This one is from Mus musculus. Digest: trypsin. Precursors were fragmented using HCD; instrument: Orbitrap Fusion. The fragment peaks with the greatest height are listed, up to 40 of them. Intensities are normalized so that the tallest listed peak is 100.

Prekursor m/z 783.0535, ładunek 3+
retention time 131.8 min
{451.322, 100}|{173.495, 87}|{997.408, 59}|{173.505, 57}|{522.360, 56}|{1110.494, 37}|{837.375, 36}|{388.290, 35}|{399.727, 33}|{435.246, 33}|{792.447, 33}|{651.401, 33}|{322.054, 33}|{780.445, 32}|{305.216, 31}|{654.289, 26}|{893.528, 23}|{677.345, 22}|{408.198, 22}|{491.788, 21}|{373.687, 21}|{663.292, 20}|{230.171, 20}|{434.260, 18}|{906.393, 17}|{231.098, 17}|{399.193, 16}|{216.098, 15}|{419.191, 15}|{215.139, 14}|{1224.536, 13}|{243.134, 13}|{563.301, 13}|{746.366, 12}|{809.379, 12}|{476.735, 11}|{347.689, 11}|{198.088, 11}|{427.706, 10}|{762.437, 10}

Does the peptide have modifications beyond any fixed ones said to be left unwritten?
Yes, record a TMTpro tag on the N-terminus, carbamidomethylation on C4, carbamidomethylation on C5 and a TMTpro tag on K14.

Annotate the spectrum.
y1 = 451.322, y2 = 522.360, y3 = 651.401, y4 = 780.445, y5 = 893.528, b1 = 434.260, b2 = 563.301, b3 = 677.345, b4 = 837.375, b5 = 997.408, b6 = 1110.494, b7 = 1224.536, y4-H2O = 762.437, a4 = 809.379, int(NT-H2O) = 198.088, int(EL-CO) = 215.139, int(NT) = 216.098, int(TE) = 231.098, int(EL) = 243.134, whole tag = 305.216

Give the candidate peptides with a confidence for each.
(tmtpro)-EENC(cam)C(cam)LNTELEEAK(tmtpro)
P(correct): 0.99

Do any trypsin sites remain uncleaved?
No.

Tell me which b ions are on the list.
b1, b2, b3, b4, b5, b6 and b7.

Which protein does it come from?
Calcium-binding and coiled-coil domain-containing protein 1 (Calcoco1, Q8CGU1), residues 291 to 304.

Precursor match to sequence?
By calculation the m/z is 783.0516, which means an error of +2.5 ppm.